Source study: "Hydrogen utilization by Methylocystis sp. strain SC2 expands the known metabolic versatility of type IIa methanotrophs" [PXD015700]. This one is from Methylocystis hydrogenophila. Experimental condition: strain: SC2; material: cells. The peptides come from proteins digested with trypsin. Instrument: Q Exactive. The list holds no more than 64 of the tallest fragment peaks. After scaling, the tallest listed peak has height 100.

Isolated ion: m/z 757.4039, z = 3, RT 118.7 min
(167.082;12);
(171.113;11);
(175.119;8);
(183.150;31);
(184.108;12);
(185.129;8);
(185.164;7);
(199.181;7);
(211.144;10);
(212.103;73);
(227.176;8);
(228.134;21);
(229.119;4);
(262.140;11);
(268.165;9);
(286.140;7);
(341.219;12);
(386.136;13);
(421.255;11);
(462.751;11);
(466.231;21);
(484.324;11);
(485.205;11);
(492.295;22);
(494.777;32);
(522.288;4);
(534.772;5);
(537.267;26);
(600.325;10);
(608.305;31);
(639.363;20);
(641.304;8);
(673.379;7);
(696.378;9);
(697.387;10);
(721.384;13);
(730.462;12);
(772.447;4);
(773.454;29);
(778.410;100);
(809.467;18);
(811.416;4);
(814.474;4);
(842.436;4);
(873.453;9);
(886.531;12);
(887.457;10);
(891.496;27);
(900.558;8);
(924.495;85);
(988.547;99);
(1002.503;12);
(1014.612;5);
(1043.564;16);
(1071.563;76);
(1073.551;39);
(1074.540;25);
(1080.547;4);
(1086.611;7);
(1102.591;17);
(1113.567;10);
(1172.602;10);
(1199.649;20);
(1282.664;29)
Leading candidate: LAVHAFGLDFPNPIGLAAGFDK
Confidence: 0.99
Molecular formula: C108H160N26O28
Theoretical neutral mass: 2269.1895 Da
Mass error: +0.1 ppm
Matched intensity: 71%
Precursor neutral mass: 2269.190 Da
Assignments:
(167.082;12) = unknown;
(171.113;11) = int(AV);
(175.119;8) = unknown;
(183.150;31) = int(PI-CO);
(184.108;12) = int(PN-CO);
(185.129;8) = b(2);
(185.164;7) = unknown;
(199.181;7) = unknown;
(211.144;10) = int(PI);
(212.103;73) = int(PN);
(227.176;8) = unknown;
(228.134;21) = unknown;
(229.119;4) = int(LD);
(262.140;11) = y(2);
(268.165;9) = int(PIG);
(286.140;7) = int(GLD);
(341.219;12) = unknown;
(386.136;13) = unknown;
(421.255;11) = b(4);
(462.751;11) = b(9)++;
(466.231;21) = y(4);
(484.324;11) = unknown;
(485.205;11) = unknown;
(492.295;22) = b(5);
(494.777;32) = y(10)++;
(522.288;4) = unknown;
(534.772;5) = unknown;
(537.267;26) = y(5);
(600.325;10) = y(12)++;
(608.305;31) = y(6);
(639.363;20) = b(6);
(641.304;8) = unknown;
(673.379;7) = unknown;
(696.378;9) = b(7);
(697.387;10) = unknown;
(721.384;13) = y(7);
(730.462;12) = unknown;
(772.447;4) = unknown;
(773.454;29) = unknown;
(778.410;100) = y(8);
(809.467;18) = b(8);
(811.416;4) = unknown;
(814.474;4) = unknown;
(842.436;4) = unknown;
(873.453;9) = unknown;
(886.531;12) = unknown;
(887.457;10) = unknown;
(891.496;27) = y(9);
(900.558;8) = unknown;
(924.495;85) = b(9);
(988.547;99) = y(10);
(1002.503;12) = unknown;
(1014.612;5) = unknown;
(1043.564;16) = a(10);
(1071.563;76) = b(10);
(1073.551;39) = unknown;
(1074.540;25) = unknown;
(1080.547;4) = unknown;
(1086.611;7) = unknown;
(1102.591;17) = y(11);
(1113.567;10) = unknown;
(1172.602;10) = unknown;
(1199.649;20) = y(12);
(1282.664;29) = b(12)